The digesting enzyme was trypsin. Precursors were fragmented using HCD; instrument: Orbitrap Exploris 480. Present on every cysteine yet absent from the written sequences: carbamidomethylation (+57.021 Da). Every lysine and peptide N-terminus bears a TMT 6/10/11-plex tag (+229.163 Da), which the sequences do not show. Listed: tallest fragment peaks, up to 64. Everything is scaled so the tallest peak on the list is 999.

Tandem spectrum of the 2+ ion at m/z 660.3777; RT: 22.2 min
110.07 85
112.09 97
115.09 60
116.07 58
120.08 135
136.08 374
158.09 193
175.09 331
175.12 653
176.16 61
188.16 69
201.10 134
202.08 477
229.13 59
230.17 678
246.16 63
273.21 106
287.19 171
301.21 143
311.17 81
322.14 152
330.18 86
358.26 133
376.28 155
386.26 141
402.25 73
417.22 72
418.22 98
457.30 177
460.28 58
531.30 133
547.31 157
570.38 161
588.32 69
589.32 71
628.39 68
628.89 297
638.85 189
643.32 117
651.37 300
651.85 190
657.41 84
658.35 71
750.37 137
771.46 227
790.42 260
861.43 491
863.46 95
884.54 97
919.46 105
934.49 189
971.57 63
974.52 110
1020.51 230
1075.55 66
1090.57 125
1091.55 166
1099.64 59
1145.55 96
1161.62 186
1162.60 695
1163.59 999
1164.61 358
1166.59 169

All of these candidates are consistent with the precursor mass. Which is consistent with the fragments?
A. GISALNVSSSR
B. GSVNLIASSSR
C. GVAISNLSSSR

Choice C (GVAISNLSSSR).

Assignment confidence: almost certain, 99%
Peak annotations:
  175.12 y1
  750.37 y7
  863.46 y8
  934.49 y9
  287.19 b1
  386.26 b2
  457.30 b3
  570.38 b4
  657.41 b5
  771.46 b6
  884.54 b7
  971.57 b8
  158.09 y1-17
  358.26 a2
  651.37 p-18^2
  112.09 imm(R-17)
  230.17 tag ion